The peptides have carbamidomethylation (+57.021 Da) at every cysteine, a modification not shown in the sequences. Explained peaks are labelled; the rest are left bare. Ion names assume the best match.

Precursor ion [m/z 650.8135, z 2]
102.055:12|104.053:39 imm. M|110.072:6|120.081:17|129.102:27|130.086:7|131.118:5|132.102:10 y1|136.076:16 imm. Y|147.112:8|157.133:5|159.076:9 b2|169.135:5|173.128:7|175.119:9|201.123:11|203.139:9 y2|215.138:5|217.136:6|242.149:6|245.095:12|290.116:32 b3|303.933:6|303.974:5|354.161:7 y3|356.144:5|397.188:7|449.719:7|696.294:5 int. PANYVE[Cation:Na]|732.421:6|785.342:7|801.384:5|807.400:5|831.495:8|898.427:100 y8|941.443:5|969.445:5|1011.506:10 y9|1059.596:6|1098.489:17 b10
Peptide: TGMLPANYVEAI and a sodium ion in place of a proton (+21.982 Da), position not fixed by the fragments
Conf.: very likely, 90%
Measured neutral mass: 1299.612 Da

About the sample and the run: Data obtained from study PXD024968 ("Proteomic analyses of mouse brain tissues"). Species sampled: Mus musculus. The peptides come from proteins digested with trypsin. These are HCD spectra acquired on Q Exactive HF.